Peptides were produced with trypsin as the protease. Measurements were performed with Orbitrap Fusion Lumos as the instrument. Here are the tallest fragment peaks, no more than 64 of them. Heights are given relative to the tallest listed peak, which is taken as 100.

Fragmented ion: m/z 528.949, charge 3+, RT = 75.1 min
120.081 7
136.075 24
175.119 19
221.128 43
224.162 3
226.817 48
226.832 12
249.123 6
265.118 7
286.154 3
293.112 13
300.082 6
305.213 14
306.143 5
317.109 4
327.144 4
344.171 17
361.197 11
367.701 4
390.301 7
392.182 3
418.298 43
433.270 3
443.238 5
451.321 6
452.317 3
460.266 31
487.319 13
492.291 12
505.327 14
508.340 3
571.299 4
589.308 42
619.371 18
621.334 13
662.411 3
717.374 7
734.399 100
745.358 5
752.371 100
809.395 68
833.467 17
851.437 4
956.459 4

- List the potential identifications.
  1. [TMTpro]-LSNDVYEVWR, probability 0.99

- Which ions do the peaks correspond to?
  {"y5": 752.371, "b4": 734.399, "b1": 418.298, "y4": 589.308, "y3": 460.266, "imm(Y)": 136.075, "y1": 175.119, "b3": 619.371, "y2-NH3": 344.171, "b5": 833.467, "cleaved tag": 305.213, "b2": 505.327, "b2-H2O": 487.319, "int(YE)": 293.112, "y2": 361.197, "int(YE-CO)": 265.118, "b4-NH3": 717.374, "a1": 390.301, "y3-NH3": 443.238, "y6": 851.437, "int(SND)": 317.109, "y4-H2O": 571.299, "int(VYE)": 392.182, "y4-H2O^2+": 286.154}